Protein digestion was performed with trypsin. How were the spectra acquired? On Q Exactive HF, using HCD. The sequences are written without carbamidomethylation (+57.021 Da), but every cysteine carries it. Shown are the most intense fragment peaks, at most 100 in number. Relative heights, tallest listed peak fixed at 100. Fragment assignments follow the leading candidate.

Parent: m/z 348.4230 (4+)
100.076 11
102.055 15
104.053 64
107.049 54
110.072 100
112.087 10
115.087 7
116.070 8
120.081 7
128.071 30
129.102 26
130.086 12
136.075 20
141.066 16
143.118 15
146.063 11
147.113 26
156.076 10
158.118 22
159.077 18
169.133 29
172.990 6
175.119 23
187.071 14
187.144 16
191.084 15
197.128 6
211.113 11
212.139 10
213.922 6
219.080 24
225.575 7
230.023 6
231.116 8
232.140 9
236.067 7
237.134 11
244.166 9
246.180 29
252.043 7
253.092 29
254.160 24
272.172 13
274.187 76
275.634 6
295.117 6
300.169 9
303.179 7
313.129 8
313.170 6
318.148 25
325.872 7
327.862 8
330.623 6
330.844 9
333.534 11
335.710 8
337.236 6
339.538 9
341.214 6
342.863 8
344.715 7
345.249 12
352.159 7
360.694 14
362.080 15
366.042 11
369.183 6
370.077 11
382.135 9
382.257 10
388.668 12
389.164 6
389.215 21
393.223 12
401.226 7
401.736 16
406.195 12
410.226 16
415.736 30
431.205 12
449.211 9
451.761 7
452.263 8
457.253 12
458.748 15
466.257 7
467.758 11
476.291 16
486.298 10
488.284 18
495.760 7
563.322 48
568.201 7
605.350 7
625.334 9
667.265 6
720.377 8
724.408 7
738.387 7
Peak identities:
- Imm-H, 110.072
- y_2, 274.187
- a_2, 129.102
- y_1, 175.119
- y_3, 389.215
- y_4, 488.284
- Imm-E, 102.055
- b_11^3+, 406.195
- y_11^3+, 431.205
- Imm-R-NH3, 112.087
- y_5, 625.334
- y_8^3+, 330.844
- internal EDH, 382.135
- y_6, 724.408
- y_8^2+, 495.760
- internal HVD, 352.159
- y_5^2+, 313.170
- y_9^3+, 369.183
- b_6, 667.265
Likeliest peptide: VGEDHEVHVDVR
ID confidence: almost certain
Measured neutral mass: 1389.663 Da
Order not fixed by the main ion series: G2-E3, H5-E6